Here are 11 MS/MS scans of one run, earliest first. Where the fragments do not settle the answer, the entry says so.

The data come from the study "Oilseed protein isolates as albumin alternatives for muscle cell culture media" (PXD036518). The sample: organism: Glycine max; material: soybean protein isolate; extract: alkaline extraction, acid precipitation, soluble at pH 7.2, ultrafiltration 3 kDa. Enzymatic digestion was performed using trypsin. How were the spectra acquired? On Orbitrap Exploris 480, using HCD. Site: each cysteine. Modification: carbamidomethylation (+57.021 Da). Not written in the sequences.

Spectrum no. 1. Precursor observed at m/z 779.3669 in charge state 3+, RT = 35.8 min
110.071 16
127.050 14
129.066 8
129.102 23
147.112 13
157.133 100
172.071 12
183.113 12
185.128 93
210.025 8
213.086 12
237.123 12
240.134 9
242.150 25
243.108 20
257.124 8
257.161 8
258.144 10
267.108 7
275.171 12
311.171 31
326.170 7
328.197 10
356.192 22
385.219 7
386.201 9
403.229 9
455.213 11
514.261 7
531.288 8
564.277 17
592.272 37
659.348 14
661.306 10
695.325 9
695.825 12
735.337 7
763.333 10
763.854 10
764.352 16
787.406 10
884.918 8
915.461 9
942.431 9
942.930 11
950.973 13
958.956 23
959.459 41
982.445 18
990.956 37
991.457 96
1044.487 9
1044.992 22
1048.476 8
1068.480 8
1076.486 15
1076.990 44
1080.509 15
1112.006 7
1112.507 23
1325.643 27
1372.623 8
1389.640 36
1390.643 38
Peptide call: LAGNPDIEHPETM[Oxidation]QQQQQQK
ID confidence: secure, 98%
Lower-ranked matches: none
Mods: oxidation on M13
Calculated monoisotopic mass: 2335.0863 Da
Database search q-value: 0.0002
Order not fixed by the main ion series: I7-E8, P10-M13
Fragment assignments: {"147.11": "y1", "275.17": "y2", "403.23": "y3", "531.29": "y4", "659.35": "y5", "787.41": "y6", "915.46": "y7", "1389.64": "y11", "695.33": "y11(2+)", "763.85": "y12(2+)", "884.92": "y14(2+)", "942.43": "y15(2+)", "990.96": "y16(2+)", "1076.49": "y18(2+)", "1112.01": "y19(2+)", "185.13": "b2", "242.15": "b3", "356.19": "b4", "129.10": "y1-H2O", "257.16": "y2-H2O", "258.14": "y2-NH3", "385.22": "y3-H2O", "386.20": "y3-NH3", "514.26": "y4-NH3", "1325.64": "y11-CH4SO", "1372.62": "y11-NH3", "958.96": "y16-CH4SO(2+)", "982.45": "y16-NH3(2+)", "1044.49": "y18-CH4SO(2+)", "157.13": "a2", "328.20": "a4", "129.07": "AG internal", "172.07": "GN internal", "213.09": "PD internal", "243.11": "AGN internal", "257.12": "QQ internal", "267.11": "EH internal", "326.17": "PDI internal", "455.21": "PDIE internal", "592.27": "PDIEH internal", "110.07": "imm. H", "695.83": "y11(2+) isotope", "764.35": "y12(2+) isotope", "942.93": "y15(2+) isotope", "959.46": "y16-CH4SO(2+) isotope", "1044.99": "y18-CH4SO(2+) isotope", "1390.64": "y11 isotope"}

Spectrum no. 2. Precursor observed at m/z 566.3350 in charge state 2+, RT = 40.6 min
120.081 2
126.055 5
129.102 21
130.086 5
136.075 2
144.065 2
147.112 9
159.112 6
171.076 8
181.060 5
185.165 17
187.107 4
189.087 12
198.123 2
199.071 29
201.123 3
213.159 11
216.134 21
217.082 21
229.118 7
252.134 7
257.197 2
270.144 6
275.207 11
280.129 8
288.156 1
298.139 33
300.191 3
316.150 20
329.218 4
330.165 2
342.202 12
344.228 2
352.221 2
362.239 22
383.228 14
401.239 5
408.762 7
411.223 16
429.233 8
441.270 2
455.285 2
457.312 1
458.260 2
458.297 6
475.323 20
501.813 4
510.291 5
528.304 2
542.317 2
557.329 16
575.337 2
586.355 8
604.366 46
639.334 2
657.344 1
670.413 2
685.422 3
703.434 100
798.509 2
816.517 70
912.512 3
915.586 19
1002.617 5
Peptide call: ESVIVEISKK
ID confidence: secure, 99%
Lower-ranked matches: none
Mods: none
Calculated monoisotopic mass: 1130.6547 Da
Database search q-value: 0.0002
Order not fixed by the main ion series: none
Fragment assignments: {"147.11": "y1", "275.21": "y2", "362.24": "y3", "475.32": "y4", "604.37": "y5", "703.43": "y6", "352.22": "y6(2+)", "816.52": "y7", "408.76": "y7(2+)", "915.59": "y8", "458.30": "y8(2+)", "1002.62": "y9", "501.81": "y9(2+)", "217.08": "b2", "316.15": "b3", "429.23": "b4", "528.30": "b5", "657.34": "b6", "129.10": "y1-H2O", "130.09": "y1-NH3", "257.20": "y2-H2O", "344.23": "y3-H2O", "457.31": "y4-H2O", "586.36": "y5-H2O", "685.42": "y6-H2O", "798.51": "y7-H2O", "199.07": "b2-H2O", "298.14": "b3-H2O", "411.22": "b4-H2O", "510.29": "b5-H2O", "639.33": "b6-H2O", "189.09": "a2", "288.16": "a3", "401.24": "a4", "557.33": "prec-H2O(2+)", "159.11": "SV-CO internal", "185.17": "VI-CO internal", "187.11": "SV internal", "198.12": "SK-H2O internal", "201.12": "IS internal", "213.16": "VI internal", "216.13": "SK internal", "229.12": "VE internal", "300.19": "SVI internal", "329.22": "ISK internal", "330.17": "EIS internal", "342.20": "IVE internal", "441.27": "VIVE internal", "455.29": "IVEI internal", "458.26": "EISK internal"}

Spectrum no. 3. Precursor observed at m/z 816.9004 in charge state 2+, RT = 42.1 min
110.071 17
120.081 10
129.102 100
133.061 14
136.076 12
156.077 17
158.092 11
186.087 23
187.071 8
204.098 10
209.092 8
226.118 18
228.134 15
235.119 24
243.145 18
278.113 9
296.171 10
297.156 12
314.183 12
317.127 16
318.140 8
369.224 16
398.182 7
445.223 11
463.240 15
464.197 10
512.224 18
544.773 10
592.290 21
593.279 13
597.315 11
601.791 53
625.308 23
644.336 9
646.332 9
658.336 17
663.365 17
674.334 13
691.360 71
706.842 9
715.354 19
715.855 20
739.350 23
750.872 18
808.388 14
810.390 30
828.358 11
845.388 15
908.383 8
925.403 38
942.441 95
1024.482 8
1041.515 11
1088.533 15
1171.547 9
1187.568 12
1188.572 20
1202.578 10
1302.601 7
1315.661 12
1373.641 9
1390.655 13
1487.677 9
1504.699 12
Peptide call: KNAMFVPHYNLNAN
ID confidence: secure, 99%
Lower-ranked matches: none
Mods: none
Calculated monoisotopic mass: 1631.7878 Da
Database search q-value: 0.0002
Order not fixed by the main ion series: none
Fragment assignments: {"133.06": "y1", "204.10": "y2", "318.14": "y3", "845.39": "y7", "942.44": "y8", "1041.52": "y9", "1188.57": "y10", "1390.66": "y12", "1504.70": "y13", "243.15": "b2", "314.18": "b3", "445.22": "b4", "592.29": "b5", "691.36": "b6", "463.24": "b8(2+)", "1088.53": "b9", "544.77": "b9(2+)", "1202.58": "b10", "601.79": "b10(2+)", "1315.66": "b11", "658.34": "b11(2+)", "715.35": "b12(2+)", "750.87": "b13(2+)", "186.09": "y2-H2O", "187.07": "y2-NH3", "828.36": "y7-NH3", "1024.48": "y9-NH3", "1171.55": "y10-NH3", "1302.60": "y11-NH3", "1373.64": "y12-NH3", "1487.68": "y13-NH3", "226.12": "b2-NH3", "296.17": "b3-H2O", "297.16": "b3-NH3", "674.33": "b6-NH3", "593.28": "b10-NH3(2+)", "706.84": "b12-NH3(2+)", "663.37": "a6", "808.39": "prec-NH3(2+)", "228.13": "NL internal", "235.12": "PH internal", "278.11": "YN internal", "317.13": "NAM internal", "398.18": "PHY internal", "464.20": "NAMF internal", "512.22": "PHYN internal", "625.31": "PHYNL internal", "739.35": "PHYNLN internal", "110.07": "imm. H", "120.08": "imm. F", "136.08": "imm. Y", "715.86": "b12(2+) isotope"}

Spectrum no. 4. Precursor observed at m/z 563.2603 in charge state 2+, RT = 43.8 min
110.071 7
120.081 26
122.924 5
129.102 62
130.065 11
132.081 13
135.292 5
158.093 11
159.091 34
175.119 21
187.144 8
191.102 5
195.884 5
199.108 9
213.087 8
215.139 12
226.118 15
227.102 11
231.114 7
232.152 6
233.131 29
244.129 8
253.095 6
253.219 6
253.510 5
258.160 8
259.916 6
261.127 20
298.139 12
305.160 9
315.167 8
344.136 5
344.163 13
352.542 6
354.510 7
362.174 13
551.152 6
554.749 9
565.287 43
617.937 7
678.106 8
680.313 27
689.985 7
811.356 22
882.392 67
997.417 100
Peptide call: KDAMDGWFR
ID confidence: secure, 99%
Lower-ranked matches: none
Mods: none
Calculated monoisotopic mass: 1124.5073 Da
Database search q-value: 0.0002
Order not fixed by the main ion series: G6-F8
Fragment assignments: {"175.12": "y1", "565.29": "y4", "680.31": "y5", "811.36": "y6", "882.39": "y7", "997.42": "y8", "244.13": "b2", "315.17": "b3", "158.09": "y1-NH3", "305.16": "y2-NH3", "226.12": "b2-H2O", "227.10": "b2-NH3", "298.14": "b3-NH3", "554.75": "prec-NH3(2+)", "120.08": "imm. F", "159.09": "imm. W"}

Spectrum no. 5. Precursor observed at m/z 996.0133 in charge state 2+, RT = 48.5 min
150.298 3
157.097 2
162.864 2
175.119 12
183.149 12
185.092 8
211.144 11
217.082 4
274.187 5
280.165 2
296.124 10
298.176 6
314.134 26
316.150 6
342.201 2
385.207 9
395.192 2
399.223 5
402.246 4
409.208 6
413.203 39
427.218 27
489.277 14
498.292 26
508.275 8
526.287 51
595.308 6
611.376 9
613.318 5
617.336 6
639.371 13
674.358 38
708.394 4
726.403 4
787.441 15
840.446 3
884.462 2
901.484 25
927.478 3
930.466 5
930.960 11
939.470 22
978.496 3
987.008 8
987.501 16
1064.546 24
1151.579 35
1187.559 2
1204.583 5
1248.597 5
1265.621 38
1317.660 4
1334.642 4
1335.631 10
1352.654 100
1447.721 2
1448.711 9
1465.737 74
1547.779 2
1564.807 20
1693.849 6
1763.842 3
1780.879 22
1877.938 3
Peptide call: IPSEVLSNSYNLGQSQVR
ID confidence: secure, 99%
Lower-ranked matches: none
Mods: none
Calculated monoisotopic mass: 1990.0120 Da
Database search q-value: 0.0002
Order not fixed by the main ion series: none
Fragment assignments: {"175.12": "y1", "274.19": "y2", "402.25": "y3", "489.28": "y4", "617.34": "y5", "674.36": "y6", "787.44": "y7", "901.48": "y8", "1064.55": "y9", "1151.58": "y10", "1265.62": "y11", "1352.65": "y12", "1465.74": "y13", "1564.81": "y14", "1693.85": "y15", "1780.88": "y16", "1877.94": "y17", "939.47": "y17(2+)", "211.14": "b2", "298.18": "b3", "427.22": "b4", "526.29": "b5", "639.37": "b6", "726.40": "b7", "840.45": "b8", "927.48": "b9", "1204.58": "b11", "1317.66": "b12", "884.46": "y8-NH3", "1248.60": "y11-NH3", "1334.64": "y12-H2O", "1335.63": "y12-NH3", "1447.72": "y13-H2O", "1448.71": "y13-NH3", "1547.78": "y14-NH3", "1763.84": "y16-NH3", "930.47": "y17-H2O(2+)", "930.96": "y17-NH3(2+)", "280.17": "b3-H2O", "409.21": "b4-H2O", "508.28": "b5-H2O", "708.39": "b7-H2O", "1187.56": "b11-NH3", "183.15": "a2", "399.22": "a4", "498.29": "a5", "611.38": "a6", "987.01": "prec-H2O(2+)", "987.50": "prec-NH3(2+)", "157.10": "PS-CO internal", "185.09": "PS internal", "217.08": "SE internal", "296.12": "PSE-H2O internal", "314.13": "PSE internal", "316.15": "SEV internal", "342.20": "EVL internal", "413.20": "PSEV internal", "613.32": "PSEVLS internal"}

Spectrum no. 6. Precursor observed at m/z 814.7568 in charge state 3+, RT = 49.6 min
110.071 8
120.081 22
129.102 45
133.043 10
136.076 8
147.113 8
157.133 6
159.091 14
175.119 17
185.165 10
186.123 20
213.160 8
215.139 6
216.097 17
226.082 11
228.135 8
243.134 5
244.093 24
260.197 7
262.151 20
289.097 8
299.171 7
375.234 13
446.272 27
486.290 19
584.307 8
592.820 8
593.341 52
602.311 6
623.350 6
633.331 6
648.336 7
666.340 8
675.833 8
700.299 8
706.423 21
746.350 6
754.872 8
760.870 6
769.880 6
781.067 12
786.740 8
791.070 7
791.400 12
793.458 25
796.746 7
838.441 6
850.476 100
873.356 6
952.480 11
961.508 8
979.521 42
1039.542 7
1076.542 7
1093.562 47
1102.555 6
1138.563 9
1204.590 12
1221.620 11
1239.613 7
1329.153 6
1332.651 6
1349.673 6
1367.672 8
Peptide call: GKLEK[Hex]LFDQQNEGSIFAISR
ID confidence: probable, 85%
Lower-ranked matches: none
Mods: a hexose on K5
Calculated monoisotopic mass: 2441.2438 Da
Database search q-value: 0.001
Order not fixed by the main ion series: G1-K2, L3-N11
Fragment assignments: {"175.12": "y1", "262.15": "y2", "375.23": "y3", "446.27": "y4", "593.34": "y5", "706.42": "y6", "793.46": "y7", "850.48": "y8", "979.52": "y9", "186.12": "b2", "1076.54": "b8-NH3", "602.31": "b9-H2O(2+)", "666.34": "b10-H2O(2+)", "1221.62": "prec(2+)", "215.14": "LE-CO internal", "216.10": "DQ-CO internal", "243.13": "LE internal", "244.09": "DQ internal", "120.08": "imm. F"}

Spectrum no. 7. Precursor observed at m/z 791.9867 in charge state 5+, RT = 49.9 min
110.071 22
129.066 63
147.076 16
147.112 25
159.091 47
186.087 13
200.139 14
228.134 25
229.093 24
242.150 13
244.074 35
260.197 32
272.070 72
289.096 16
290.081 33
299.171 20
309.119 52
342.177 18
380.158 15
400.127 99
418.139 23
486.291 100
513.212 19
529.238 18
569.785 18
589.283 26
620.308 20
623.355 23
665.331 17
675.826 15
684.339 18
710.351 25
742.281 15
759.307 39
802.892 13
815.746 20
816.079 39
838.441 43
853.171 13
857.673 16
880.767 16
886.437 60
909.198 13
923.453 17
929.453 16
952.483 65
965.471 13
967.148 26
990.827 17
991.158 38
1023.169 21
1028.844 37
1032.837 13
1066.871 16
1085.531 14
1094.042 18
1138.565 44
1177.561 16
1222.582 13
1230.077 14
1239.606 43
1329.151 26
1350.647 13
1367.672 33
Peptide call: ECQLNNLNALEPDHRVESEGGLIQTWNSQHPELK
ID confidence: secure, 99%
Lower-ranked matches: none
Mods: only the fixed ones
Calculated monoisotopic mass: 3954.8919 Da
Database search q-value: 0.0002
Order not fixed by the main ion series: E1-C2, L4-N6, P12-D13, H14-I23, S28-Q29, P31-E32
Fragment assignments: {"147.11": "y1", "260.20": "y2", "486.29": "y4", "623.36": "y5", "838.44": "y7", "952.48": "y8", "1138.57": "y9", "569.79": "y9(2+)", "1239.61": "y10", "620.31": "y10(2+)", "1367.67": "y11", "684.34": "y11(2+)", "815.75": "y21(3+)", "1329.15": "y23(2+)", "886.44": "y23(3+)", "929.45": "y24(3+)", "967.15": "y25(3+)", "990.83": "y26(3+)", "1028.84": "y27(3+)", "290.08": "b2", "418.14": "b3", "759.31": "b6", "1222.58": "y10-NH3", "1350.65": "y11-NH3", "675.83": "y11-NH3(2+)", "272.07": "b2-H2O", "400.13": "b3-H2O", "513.21": "b4-H2O", "742.28": "b6-NH3", "186.09": "NA internal", "200.14": "LN-CO internal", "228.13": "LN internal", "229.09": "NN internal", "242.15": "QL internal", "289.10": "CQ internal", "299.17": "LNA internal", "342.18": "LNN internal", "110.07": "imm. H", "159.09": "imm. W", "816.08": "y21(3+) isotope", "991.16": "y26(3+) isotope"}

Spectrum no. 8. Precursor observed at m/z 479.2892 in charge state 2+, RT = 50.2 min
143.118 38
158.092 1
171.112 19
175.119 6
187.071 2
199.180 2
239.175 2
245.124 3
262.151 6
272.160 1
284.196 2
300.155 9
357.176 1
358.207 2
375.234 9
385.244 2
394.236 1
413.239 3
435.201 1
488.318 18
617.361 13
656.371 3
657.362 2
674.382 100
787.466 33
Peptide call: GLIGEIISR
ID confidence: probable, 95%
Lower-ranked matches: none
Mods: none
Calculated monoisotopic mass: 956.5655 Da
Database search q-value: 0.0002
Order not fixed by the main ion series: G1-L2
Fragment assignments: {"175.12": "y1", "262.15": "y2", "375.23": "y3", "488.32": "y4", "617.36": "y5", "674.38": "y6", "787.47": "y7", "394.24": "y7(2+)", "171.11": "b2", "284.20": "b3", "158.09": "y1-NH3", "245.12": "y2-NH3", "358.21": "y3-NH3", "656.37": "y6-H2O", "143.12": "a2", "187.07": "GE internal", "300.16": "IGE internal", "413.24": "LIGE internal"}

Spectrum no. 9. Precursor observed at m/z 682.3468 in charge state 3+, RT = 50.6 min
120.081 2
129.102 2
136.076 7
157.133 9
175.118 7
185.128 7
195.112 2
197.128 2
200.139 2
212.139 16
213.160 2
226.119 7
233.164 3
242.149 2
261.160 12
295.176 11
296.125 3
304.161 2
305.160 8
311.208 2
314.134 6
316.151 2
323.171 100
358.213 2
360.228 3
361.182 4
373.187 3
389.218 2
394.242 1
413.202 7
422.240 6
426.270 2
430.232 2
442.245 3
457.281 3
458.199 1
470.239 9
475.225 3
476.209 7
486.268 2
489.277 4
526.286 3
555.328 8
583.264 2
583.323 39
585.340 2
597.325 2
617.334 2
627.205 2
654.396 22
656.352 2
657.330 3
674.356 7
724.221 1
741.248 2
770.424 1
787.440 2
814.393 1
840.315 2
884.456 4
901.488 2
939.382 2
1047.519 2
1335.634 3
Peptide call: AIPSEVLSN[Ammonia-loss]SYNLGQSQVR
ID confidence: uncertain, 45%
Lower-ranked matches: AIPSEVLSNSYN[Ammonia-loss]LGQSQVR (outside chance, 25%)
The doubt is over which residue is modified.
Fragment assignments, assuming the first: {"175.12": "y1", "489.28": "y4", "617.33": "y5", "674.36": "y6", "787.44": "y7", "901.49": "y8", "1335.63": "y12", "185.13": "b2", "597.33": "b6", "656.35": "y6-H2O", "657.33": "y6-NH3", "770.42": "y7-NH3", "884.46": "y8-NH3", "442.25": "y8-H2O(2+)", "1047.52": "y9-NH3", "157.13": "a2", "136.08": "imm. Y"}

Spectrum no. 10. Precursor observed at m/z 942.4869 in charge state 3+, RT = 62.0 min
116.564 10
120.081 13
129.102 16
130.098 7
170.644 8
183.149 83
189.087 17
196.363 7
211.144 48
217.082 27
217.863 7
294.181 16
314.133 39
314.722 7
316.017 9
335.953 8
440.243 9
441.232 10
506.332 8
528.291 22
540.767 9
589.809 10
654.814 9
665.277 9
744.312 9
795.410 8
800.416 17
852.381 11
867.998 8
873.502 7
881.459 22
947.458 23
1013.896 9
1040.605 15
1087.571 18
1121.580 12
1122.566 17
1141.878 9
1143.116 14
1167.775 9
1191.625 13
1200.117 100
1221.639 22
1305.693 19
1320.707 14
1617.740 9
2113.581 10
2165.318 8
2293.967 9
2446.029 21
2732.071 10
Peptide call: SEPIPEANDEPVKVVVGN[Deamidated]SLEDIVFK
ID confidence: favoured, 80%
Lower-ranked matches: none
Fragment assignments: {"294.18": "y2", "506.33": "y4", "1122.57": "y10", "1221.64": "y11", "1320.71": "y12", "1200.12": "y22(2+)", "217.08": "b2", "314.13": "b3", "129.10": "y1-H2O", "189.09": "a2", "120.08": "imm. F"}

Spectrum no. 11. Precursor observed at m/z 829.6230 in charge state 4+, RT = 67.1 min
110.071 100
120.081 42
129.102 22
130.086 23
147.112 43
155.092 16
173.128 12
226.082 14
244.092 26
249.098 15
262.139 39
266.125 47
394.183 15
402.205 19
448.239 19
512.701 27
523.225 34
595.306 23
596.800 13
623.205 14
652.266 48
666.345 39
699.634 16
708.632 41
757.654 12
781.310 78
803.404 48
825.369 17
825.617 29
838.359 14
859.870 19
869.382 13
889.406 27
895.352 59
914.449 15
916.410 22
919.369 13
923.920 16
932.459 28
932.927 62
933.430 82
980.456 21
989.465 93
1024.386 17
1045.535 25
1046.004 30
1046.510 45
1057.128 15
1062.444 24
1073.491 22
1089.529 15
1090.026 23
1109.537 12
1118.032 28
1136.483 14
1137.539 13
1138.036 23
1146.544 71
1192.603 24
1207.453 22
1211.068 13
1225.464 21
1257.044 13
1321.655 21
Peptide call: HQQEEENEGGSILSGFTLEFLEHAFSVDK, carrying a calcium ion in place of two protons (+37.947 Da) at an undetermined site
ID confidence: probable, 90%
Lower-ranked matches: none
Fragment assignments: {"147.11": "y1", "262.14": "y2", "448.24": "y4", "595.31": "y5", "666.35": "y6", "803.40": "y7", "402.21": "y7(2+)", "1045.54": "y9", "1192.60": "y10", "596.80": "y10(2+)", "889.41": "y15(2+)", "932.93": "y16(2+)", "989.47": "y17(2+)", "1046.00": "y18(2+)", "1089.53": "y19(2+)", "1118.03": "y20(2+)", "1146.54": "y21(2+)", "1211.07": "y22(2+)", "266.13": "b2", "394.18": "b3", "523.23": "b4", "652.27": "b5", "781.31": "b6", "895.35": "b7", "1024.39": "b8", "512.70": "b8(2+)", "1225.46": "b11", "1062.44": "b19(2+)", "1257.04": "b22(2+)", "1057.13": "b28(3+)", "129.10": "y1-H2O", "130.09": "y1-NH3", "923.92": "y16-H2O(2+)", "980.46": "y17-H2O(2+)", "1137.54": "y21-H2O(2+)", "1138.04": "y21-NH3(2+)", "249.10": "b2-NH3", "1207.45": "b11-H2O", "825.37": "prec-NH3(4+)", "226.08": "EN-H2O internal", "244.09": "EN internal", "110.07": "imm. H", "120.08": "imm. F", "825.62": "prec-NH3(4+) isotope", "933.43": "y16(2+) isotope", "1046.51": "y18(2+) isotope", "1090.03": "y19(2+) isotope"}